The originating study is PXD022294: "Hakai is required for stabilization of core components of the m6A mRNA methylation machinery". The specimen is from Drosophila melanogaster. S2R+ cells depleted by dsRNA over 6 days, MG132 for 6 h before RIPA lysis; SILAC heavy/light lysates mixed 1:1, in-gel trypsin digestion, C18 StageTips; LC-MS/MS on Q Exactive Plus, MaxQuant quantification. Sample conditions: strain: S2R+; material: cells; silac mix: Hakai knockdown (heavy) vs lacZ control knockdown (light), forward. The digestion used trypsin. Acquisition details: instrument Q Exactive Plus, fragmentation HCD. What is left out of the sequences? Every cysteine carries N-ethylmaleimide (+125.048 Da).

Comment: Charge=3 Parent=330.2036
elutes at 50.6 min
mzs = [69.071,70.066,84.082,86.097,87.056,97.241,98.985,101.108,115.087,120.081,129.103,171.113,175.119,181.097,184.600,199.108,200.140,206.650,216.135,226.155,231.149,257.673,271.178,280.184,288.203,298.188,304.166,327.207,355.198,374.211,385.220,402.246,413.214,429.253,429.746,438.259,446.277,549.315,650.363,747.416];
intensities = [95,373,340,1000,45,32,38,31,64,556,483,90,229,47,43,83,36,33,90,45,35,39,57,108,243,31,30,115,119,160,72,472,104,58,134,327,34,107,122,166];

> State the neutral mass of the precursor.
Multiplying (m/z − 1.00728) by 3 gives a neutral mass of 987.589 Da.

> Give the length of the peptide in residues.
8 residues long.

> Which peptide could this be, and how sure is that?
IKPTFNIR, confident, 99%

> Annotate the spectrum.
70.066 is P immonium, 84.082 is K-NH3 immonium, 86.097 is L/I immonium, 87.056 is N immonium, 101.108 is K immonium, 120.081 is F immonium, 171.113 is int(PT-CO), 175.119 is y(1), 181.097 is int(PT-H2O), 199.108 is int(PT), 226.155 is int(KP), 271.178 is y(2)-NH3, 288.203 is y(2), 374.211 is y(6) 2+, 385.220 is y(3)-NH3, 402.246 is y(3), 429.253 is y(7)-H2O 2+, 429.746 is y(7)-NH3 2+, 438.259 is y(7) 2+, 549.315 is y(4), 650.363 is y(5), 747.416 is y(6)

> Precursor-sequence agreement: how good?
The calculated m/z equals 330.2028; accordingly, the error equals +2.4 ppm.

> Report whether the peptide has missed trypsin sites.
Missed cleavages: none.

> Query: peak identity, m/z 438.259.
That peak, m/z 438.259, is y(7) 2+: the last 7 residues (KPTFNIR), charge 2+.

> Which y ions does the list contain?
y1, y2, y3, y4, y5, y6 and y7.